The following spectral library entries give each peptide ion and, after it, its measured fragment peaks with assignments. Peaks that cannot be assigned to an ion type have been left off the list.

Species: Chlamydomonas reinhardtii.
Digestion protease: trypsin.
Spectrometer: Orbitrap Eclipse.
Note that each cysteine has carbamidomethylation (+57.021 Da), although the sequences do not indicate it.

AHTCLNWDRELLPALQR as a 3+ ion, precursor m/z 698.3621
175.119 [7] <y1>
181.108 [8] <a2>
209.103 [56] <b2>
239.113 [4] <internal-HT>
310.151 [7] <b3>
548.335 [12] <y9 2+>
567.325 [3] <y5-NH3>
584.352 [18] <y5>
605.847 [2] <y10 2+>
674.683 [10] <y16 3+>
692.358 [49] <parent-H2O 3+>
692.692 [71] <parent-NH3 3+>
746.361 [4] <b12-H2O 2+>
755.366 [11] <b12 2+>
755.910 [8] <y12 2+>
810.517 [3] <y7>
812.450 [8] <y13 2+>
892.467 [27] <y14 2+>
933.985 [9] <y15-H2O 2+>
934.486 [12] <y15-NH3 2+>
939.564 [4] <y8>
942.990 [69] <y15 2+>
943.491 [100] <y15 2+ isotope>
998.412 [3] <b8>
ID confidence: very strong, 99%

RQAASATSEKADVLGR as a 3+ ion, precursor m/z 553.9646
157.108 [3] <y1-H2O>
158.092 [3] <y1-NH3>
171.076 [2] <internal-TS-H2O>
175.119 [6] <y1>
189.087 [2] <internal-TS>
215.114 [3] <y2-NH3>
232.141 [5] <y2>
284.153 [5] <b6-H2O 2+>
286.140 [4] <internal-ADV>
328.198 [2] <y3-NH3>
334.677 [6] <b7-H2O 2+>
343.682 [2] <b7 2+>
345.224 [12] <y3>
371.216 [4] <y7-NH3 2+>
378.193 [7] <b8-H2O 2+>
379.729 [18] <y7 2+>
427.241 [5] <b4>
435.246 [6] <y8-H2O 2+>
444.251 [3] <y8 2+>
444.293 [27] <y4>
487.766 [9] <y9 2+>
496.262 [5] <b5-H2O>
514.273 [10] <b5>
538.291 [4] <y10 2+>
542.282 [10] <b11-H2O 2+>
547.961 [23] <parent-H2O 3+>
548.293 [37] <parent-NH3 3+>
551.286 [13] <b11 2+>
557.315 [8] <a6>
559.320 [44] <y5>
585.310 [29] <b6>
608.799 [15] <b12 2+>
630.357 [100] <y6>
658.334 [4] <b13 2+>
658.363 [4] <a7>
668.348 [8] <b7-H2O>
686.357 [22] <b7>
743.383 [2] <b15 2+>
745.393 [6] <a8>
752.393 [2] <y15 2+>
752.892 [3] <y15 2+ isotope>
755.378 [10] <b8-H2O>
758.451 [24] <y7>
773.389 [17] <b8>
874.437 [11] <a9>
884.420 [4] <b9-H2O>
887.494 [10] <y8>
902.432 [51] <b9>
974.526 [10] <y9>
1075.574 [3] <y10>
ID confidence: very strong, 99%

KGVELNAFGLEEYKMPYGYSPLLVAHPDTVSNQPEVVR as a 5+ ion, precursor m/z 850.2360
175.119 [4] <y1>
183.149 [4] <internal-PL-CO>
202.082 [4] <internal-SN>
211.144 [3] <internal-PL>
243.109 [3] <internal-NQ>
274.187 [4] <y2>
300.179 [24] <y5 2+>
330.141 [4] <internal-SNQ>
355.203 [3] <y6-H2O 2+>
373.256 [5] <y3>
458.748 [2] <b9 2+>
464.746 [2] <y8 2+>
502.299 [6] <y4>
515.290 [3] <b10 2+>
527.319 [2] <b5>
568.241 [2] <internal-PYGYS>
579.811 [4] <b11 2+>
599.351 [100] <y5>
631.393 [5] <internal-PLLVAH>
641.362 [3] <b6>
644.333 [3] <b12 2+>
657.693 [9] <y18 3+>
710.383 [3] <y6-NH3>
712.399 [9] <b7>
727.410 [7] <y6>
759.701 [4] <b20 3+>
760.035 [6] <b20 3+ isotope>
789.911 [2] <b14 2+>
824.426 [6] <y15 2+>
841.451 [4] <y7>
846.834 [3] <parent-NH3 5+>
847.033 [5] <parent-NH3 5+ isotope>
847.232 [6] <parent-NH3 5+ 2nd isotope>
847.432 [6] <parent-NH3 5+ 3rd isotope>
855.432 [13] <b15 2+>
859.467 [7] <b8>
872.454 [2] <y16-NH3 2+>
880.967 [6] <y16 2+>
881.469 [8] <y16 2+ isotope>
916.488 [12] <b9>
928.484 [6] <y8>
937.510 [3] <y17 2+>
977.523 [9] <y18-NH3 2+>
985.489 [4] <b17 2+>
986.037 [27] <y18 2+>
1014.000 [16] <b18 2+>
1021.040 [2] <y19-NH3 2+>
1029.564 [9] <b10>
1073.530 [2] <y28 3+>
1095.533 [9] <b19 2+>
1096.034 [13] <b19 2+ isotope>
1107.228 [10] <b30 3+>
1111.578 [2] <y10-NH3>
1130.043 [5] <b20-H2O 2+>
1130.235 [5] <y30 3+>
1130.562 [11] <y30 3+ isotope>
1136.239 [7] <b31 3+>
1139.048 [16] <b20 2+>
1158.615 [4] <b11>
1174.253 [4] <b32 3+>
1174.587 [9] <b32 3+ isotope>
1216.940 [4] <b33 3+>
1217.274 [12] <b33 3+ isotope>
1269.653 [3] <y23 2+>
1287.658 [6] <b12>
1323.654 [3] <y12-NH3>
1340.680 [10] <y12>
1450.721 [8] <b13>
ID confidence: very strong, 99%